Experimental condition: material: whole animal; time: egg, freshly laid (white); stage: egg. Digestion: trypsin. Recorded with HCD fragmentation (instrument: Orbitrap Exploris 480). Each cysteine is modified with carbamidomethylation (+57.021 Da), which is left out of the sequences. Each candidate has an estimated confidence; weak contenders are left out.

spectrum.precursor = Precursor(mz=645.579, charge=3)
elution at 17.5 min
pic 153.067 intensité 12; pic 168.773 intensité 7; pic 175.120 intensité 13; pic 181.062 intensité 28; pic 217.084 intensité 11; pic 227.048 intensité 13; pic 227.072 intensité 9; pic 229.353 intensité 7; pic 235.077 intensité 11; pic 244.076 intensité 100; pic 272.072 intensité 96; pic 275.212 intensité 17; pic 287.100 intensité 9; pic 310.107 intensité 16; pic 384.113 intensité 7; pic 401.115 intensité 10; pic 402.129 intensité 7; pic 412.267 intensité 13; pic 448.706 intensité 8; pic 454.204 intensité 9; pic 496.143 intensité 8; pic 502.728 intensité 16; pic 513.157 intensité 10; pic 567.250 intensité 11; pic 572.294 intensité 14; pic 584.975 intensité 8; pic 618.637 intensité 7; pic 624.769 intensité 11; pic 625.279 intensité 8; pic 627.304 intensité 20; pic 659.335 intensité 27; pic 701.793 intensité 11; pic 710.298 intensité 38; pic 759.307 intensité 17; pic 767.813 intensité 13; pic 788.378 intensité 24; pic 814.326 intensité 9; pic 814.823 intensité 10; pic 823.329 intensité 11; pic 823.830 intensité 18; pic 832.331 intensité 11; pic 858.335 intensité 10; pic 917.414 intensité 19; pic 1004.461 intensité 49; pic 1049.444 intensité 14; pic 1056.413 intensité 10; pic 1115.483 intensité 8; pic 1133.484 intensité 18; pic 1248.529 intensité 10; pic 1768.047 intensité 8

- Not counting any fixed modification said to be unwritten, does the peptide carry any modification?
  Yes, as follows: cyclisation to pyroglutamate on the N-terminus.

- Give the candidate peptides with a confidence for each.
  (-17.03)-QCEDGNDESEESCHKK
How sure: 99%

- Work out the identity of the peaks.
  275.212,y2+
412.267,y3+
572.294,y4+
659.335,y5+
788.378,y6+
917.414,y7+
1004.461,y8+
502.728,y8++
1133.484,y9+
567.250,y9++
1248.529,y10+
624.769,y10++
710.298,y12++
767.813,y13++
832.331,y14++
272.072,b2+
401.115,b3+
1115.483,y9-H2O+
701.793,y12-NH3++
759.307,y13-NH3++
823.329,y14-H2O++
823.830,y14-NH3++
244.076,a2+
217.084,int(ES)
287.100,int(DGN)
402.129,int(DGND)

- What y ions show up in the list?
  y2, y3, y4, y5, y6, y7, y8, y9, y10, y12, y13 and y14.

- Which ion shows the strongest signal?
  The ion at m/z 244.076 is a2+, corresponding to the first 2 residues (QC), charge 1+, minus CO.

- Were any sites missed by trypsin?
  Missed cleavage count: 1; located after K15.

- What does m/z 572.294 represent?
  The ion y4+ accounts for m/z 572.294: the last 4 residues (CHKK), charge 1+.